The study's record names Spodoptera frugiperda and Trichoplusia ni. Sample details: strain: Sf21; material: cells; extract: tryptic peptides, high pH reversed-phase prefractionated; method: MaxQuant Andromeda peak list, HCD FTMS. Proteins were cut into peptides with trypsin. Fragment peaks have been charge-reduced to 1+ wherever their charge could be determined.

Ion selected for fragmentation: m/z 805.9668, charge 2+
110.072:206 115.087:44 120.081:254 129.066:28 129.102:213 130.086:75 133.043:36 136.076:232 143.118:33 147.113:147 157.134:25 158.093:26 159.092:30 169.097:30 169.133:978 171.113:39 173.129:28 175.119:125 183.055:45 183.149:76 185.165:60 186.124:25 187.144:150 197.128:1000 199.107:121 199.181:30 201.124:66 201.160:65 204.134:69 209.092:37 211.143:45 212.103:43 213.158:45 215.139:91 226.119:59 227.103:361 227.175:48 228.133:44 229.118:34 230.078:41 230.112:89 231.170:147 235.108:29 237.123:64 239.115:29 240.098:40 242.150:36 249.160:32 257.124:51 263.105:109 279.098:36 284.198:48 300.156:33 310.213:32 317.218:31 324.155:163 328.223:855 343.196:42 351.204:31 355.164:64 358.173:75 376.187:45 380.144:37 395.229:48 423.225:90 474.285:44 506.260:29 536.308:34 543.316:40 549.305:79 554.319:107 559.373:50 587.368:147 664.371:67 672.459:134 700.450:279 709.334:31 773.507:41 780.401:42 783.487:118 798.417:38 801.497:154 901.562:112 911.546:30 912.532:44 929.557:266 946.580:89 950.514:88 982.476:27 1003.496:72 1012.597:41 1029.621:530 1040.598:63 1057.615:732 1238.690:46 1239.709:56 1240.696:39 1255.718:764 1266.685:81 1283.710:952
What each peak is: F immonium = 120.081, y2-H2O = 213.158, y2 = 231.170, int GLL = 284.198, y3-H2O = 310.213, int PEP = 324.155, y3 = 328.223, int LTQ = 343.196, int QPE = 355.164, int TQQ = 358.173, int PEPV = 423.225, b4 = 474.285, y5-H2O = 536.308, y5 = 554.319, a5 = 559.373, b5 = 587.368, y6-H2O = 664.371, a6 = 672.459, b6 = 700.450, a7 = 773.507, b7-H2O = 783.487, b7 = 801.497, a8 = 901.562, b8-H2O = 911.546, b8-NH3 = 912.532, b8 = 929.557, a9 = 1029.621, b9-NH3 = 1040.598, b9 = 1057.615, a11 = 1255.718, b11-NH3 = 1266.685, b11 = 1283.710
Best hit: RFGLLLTQQPEPVL (0.99)
Formula: C75H123N19O20
Theoretical neutral mass: 1609.9192 Da
Error: -0.1 ppm
Explained intensity: 51%
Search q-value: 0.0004
Residues whose order the peaks leave open: R1-L4, P10-E11, V13-L14